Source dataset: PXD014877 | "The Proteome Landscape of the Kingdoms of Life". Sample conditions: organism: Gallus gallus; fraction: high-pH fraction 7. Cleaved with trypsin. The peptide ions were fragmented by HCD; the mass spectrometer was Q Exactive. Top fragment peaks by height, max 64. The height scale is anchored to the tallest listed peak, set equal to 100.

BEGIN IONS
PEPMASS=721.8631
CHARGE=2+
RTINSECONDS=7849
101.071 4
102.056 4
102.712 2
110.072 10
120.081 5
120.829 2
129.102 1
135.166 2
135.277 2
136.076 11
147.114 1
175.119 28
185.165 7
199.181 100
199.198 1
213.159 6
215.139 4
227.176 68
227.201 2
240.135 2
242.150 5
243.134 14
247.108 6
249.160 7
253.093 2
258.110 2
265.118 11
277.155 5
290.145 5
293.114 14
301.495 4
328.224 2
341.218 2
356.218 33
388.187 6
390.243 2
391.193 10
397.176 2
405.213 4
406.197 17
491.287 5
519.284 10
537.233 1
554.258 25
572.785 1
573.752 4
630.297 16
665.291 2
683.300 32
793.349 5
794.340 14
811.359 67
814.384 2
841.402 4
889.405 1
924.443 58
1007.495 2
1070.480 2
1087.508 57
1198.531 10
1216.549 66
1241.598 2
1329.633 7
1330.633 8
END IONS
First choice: LLEYLQEYTDR (99%)
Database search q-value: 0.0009 | Measured neutral mass: 1441.712 Da | Cleavage: one end was not made by the enzyme | Residues the ladder does not order: none
What each peak is:
mz,ion
175.119,y1
290.145,y2
391.193,y3
554.258,y4
683.300,y5
811.359,y6
924.443,y7
1087.508,y8
1216.549,y9
1329.633,y10
227.176,b2
356.218,b3
519.284,b4
537.233,y4-NH3
665.291,y5-H2O
793.349,y6-H2O
794.340,y6-NH3
397.176,y6-H2O++
1070.480,y8-NH3
1198.531,y9-H2O
199.181,a2
328.224,a3
491.287,a4
215.139,internal LE-CO
242.150,internal LQ
243.134,internal LE
247.108,internal YT-H2O
249.160,internal YL-CO
258.110,internal QE
265.118,internal YT
277.155,internal YL
293.114,internal EY
388.187,internal LEY-H2O
405.213,internal YLQ
406.197,internal LEY
101.071,Q immonium
102.056,E immonium
136.076,Y immonium
1330.633,y10 M+1